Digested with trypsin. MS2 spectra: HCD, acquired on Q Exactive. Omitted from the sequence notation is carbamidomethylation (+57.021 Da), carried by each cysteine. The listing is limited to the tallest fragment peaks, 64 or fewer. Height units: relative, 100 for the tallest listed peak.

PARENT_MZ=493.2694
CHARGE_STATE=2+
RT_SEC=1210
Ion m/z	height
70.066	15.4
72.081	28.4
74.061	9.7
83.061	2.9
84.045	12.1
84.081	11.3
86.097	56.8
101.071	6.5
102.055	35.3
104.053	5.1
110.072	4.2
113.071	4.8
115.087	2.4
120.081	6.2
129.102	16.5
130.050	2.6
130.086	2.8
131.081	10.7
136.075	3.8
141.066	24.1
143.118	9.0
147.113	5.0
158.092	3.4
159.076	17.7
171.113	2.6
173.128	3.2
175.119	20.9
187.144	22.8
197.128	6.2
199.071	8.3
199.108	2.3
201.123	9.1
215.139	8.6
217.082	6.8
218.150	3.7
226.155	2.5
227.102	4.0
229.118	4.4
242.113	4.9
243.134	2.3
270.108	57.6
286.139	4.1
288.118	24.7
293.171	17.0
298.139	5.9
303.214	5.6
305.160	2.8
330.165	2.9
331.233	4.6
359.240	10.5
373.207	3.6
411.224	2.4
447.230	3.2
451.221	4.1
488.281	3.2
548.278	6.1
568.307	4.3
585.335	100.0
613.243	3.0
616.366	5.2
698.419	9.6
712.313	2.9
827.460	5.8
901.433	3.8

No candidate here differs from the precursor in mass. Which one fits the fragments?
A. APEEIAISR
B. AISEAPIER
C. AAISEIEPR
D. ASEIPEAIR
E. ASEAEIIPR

Answer: D, ASEIPEAIR. Matching b and y ions: 2 for A, 3 for B, 2 for C, 9 for D and 5 for E.

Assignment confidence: 0.99
Peak annotations:
m/z 70.066: Imm-P
m/z 84.045: Imm-E-H2O
m/z 86.097: Imm-L/I
m/z 102.055: Imm-E
m/z 131.081: a2
m/z 141.066: b2-H2O
m/z 158.092: y1-NH3
m/z 159.076: b2
m/z 175.119: y1
m/z 199.071: internal SE-H2O
m/z 199.108: internal PE-CO
m/z 215.139: internal EI-CO
m/z 217.082: internal SE
m/z 227.102: internal PE
m/z 243.134: internal EI
m/z 270.108: b3-H2O
m/z 288.118: b3
m/z 293.171: y5(2+)
m/z 298.139: internal PEA
m/z 330.165: internal SEI
m/z 359.240: y3
m/z 411.224: internal IPEA
m/z 488.281: y4
m/z 568.307: y5-NH3
m/z 585.335: y5
m/z 698.419: y6
m/z 827.460: y7